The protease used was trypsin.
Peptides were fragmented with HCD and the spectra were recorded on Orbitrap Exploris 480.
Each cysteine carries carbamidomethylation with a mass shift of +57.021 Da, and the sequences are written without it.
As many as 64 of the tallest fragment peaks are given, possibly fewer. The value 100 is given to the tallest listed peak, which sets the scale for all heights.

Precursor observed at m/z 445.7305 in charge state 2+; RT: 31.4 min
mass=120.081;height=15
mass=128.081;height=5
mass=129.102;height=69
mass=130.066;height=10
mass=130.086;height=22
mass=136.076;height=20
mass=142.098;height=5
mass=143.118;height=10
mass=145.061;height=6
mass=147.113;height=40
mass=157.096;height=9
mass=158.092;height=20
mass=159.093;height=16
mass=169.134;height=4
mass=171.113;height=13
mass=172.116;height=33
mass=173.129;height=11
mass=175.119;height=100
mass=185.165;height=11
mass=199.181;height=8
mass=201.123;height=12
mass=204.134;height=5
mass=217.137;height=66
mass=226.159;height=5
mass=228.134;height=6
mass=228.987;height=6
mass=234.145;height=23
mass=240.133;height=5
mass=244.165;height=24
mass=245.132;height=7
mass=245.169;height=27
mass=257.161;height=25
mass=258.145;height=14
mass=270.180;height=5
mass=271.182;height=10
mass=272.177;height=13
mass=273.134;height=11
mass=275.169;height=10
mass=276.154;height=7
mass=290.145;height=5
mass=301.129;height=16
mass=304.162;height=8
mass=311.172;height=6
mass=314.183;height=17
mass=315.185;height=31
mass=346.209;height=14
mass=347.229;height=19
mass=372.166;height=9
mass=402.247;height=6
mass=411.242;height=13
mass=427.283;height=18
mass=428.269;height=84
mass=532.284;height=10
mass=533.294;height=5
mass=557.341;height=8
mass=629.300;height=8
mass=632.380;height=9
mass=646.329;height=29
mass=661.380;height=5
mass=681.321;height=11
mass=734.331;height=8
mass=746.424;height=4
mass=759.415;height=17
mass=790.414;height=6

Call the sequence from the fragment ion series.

The precursor at m/z 445.7305 with charge 2+ has a neutral mass of 889.446 Da.

y fragments, read from the C-terminus, starting with one water and one proton (19.018):
y1 147.113: +128.095 = K
y2 275.169: +128.056 = Q
y3 346.209: +71.040 = A
y4 532.284: +186.075 = W
y5 646.329: +114.045 = N
y6 759.415: +113.086 = L/I
Between the last y ion and the whole peptide (MH+): 131.04 = M

Matched to MLNWAQK, 889.448 Da calc. The steps do not tell L from I, so the letters chosen there are not shown by the ladders.

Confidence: 0.99
Assigned peaks: [(147.113, "y1"), (275.169, "y2"), (346.209, "y3"), (532.284, "y4"), (646.329, "y5"), (759.415, "y6"), (245.132, "b2"), (129.102, "y1-18"), (130.086, "y1-17"), (257.161, "y2-18"), (258.145, "y2-17"), (629.300, "y5-17"), (217.137, "a2"), (372.166, "int NWA"), (159.093, "W immonium")]